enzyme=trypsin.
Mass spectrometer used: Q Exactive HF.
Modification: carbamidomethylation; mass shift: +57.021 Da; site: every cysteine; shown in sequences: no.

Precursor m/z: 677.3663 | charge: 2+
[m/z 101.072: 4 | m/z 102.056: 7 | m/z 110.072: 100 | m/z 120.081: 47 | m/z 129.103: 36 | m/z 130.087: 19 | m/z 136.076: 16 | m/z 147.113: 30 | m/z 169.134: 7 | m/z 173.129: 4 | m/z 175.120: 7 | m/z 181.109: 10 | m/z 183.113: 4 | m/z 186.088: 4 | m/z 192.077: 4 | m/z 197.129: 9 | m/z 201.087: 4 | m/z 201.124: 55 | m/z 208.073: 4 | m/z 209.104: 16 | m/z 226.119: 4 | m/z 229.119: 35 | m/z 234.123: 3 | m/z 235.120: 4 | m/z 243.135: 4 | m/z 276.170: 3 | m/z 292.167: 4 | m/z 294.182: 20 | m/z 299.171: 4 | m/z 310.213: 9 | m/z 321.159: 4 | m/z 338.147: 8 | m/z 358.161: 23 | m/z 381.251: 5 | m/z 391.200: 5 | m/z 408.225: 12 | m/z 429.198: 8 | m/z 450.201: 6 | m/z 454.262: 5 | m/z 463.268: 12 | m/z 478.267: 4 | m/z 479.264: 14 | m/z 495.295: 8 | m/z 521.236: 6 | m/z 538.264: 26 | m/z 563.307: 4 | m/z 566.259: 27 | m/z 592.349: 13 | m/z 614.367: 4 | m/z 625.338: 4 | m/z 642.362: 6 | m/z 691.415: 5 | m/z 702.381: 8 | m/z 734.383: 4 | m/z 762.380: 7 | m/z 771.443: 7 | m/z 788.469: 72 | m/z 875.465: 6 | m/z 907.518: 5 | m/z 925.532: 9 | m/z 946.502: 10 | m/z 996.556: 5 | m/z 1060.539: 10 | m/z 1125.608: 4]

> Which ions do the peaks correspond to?
- imm. E, 102.056
- imm. H, 110.072
- imm. F, 120.081
- y1-H2O+, 129.103
- y1-NH3+, 130.087
- y1+, 147.113
- internal-PV-CO, 169.134
- internal-AH-CO, 181.109
- internal-AN, 186.088
- internal-PV, 197.129
- internal-EA, 201.087
- a2+, 201.124
- internal-AH, 209.104
- b2+, 229.119
- internal-HP, 235.120
- internal-LE, 243.135
- y2-H2O+, 276.170
- y2+, 294.182
- internal-LAN, 299.171
- internal-PVL, 310.213
- internal-EAH, 338.147
- b3+, 358.161
- internal-PVLA, 381.251
- y3-NH3+, 391.200
- y3+, 408.225
- b4+, 429.198
- y8++, 463.268
- y4+, 479.264
- internal-PVLAN, 495.295
- a5+, 538.264
- y10++, 563.307
- b5+, 566.259
- y5+, 592.349
- internal-PVLANF, 642.362
- y6+, 691.415
- a7+, 734.383
- b7+, 762.380
- y7-NH3+, 771.443
- y7+, 788.469
- b8+, 875.465
- y8+, 925.532
- b9+, 946.502
- y9+, 996.556
- b10+, 1060.539
- y10+, 1125.608

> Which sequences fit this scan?
DLEAHPVLANFK
Est. probability: 0.99

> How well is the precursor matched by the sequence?
theoretical_mz=677.3617; error=+6.8 ppm.

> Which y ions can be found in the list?
y1, y2, y3, y4, y5, y6, y7, y8, y9 and y10.

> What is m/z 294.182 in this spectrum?
Identity of m/z 294.182: y2+ - the last 2 residues (FK), charge 1+.